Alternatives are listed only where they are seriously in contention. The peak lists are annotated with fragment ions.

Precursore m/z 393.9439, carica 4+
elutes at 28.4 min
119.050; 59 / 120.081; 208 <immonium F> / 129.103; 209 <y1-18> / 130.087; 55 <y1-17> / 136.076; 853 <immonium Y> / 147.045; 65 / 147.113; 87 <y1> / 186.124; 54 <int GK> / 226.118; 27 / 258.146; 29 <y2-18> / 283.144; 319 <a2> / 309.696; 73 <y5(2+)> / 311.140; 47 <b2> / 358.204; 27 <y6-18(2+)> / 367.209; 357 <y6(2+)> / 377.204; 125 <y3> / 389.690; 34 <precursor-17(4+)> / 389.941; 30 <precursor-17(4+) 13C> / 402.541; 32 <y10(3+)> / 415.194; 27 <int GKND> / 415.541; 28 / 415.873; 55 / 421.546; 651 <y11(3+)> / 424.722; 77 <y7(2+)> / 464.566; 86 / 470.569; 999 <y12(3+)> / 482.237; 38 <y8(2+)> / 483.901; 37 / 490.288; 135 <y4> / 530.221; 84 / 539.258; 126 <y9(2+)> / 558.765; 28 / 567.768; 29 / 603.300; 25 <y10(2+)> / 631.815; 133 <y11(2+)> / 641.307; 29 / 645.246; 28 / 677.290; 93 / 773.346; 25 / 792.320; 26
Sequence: YFGKNDDDKLTEK, probability 99%
Chemical formula: C69H105N17O25
Precursor error: -0.2 ppm
Intensity explained: 87%
Species: Homo sapiens

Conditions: Species: Homo sapiens. The proteins were cleaved with trypsin. The fragments were produced by HCD.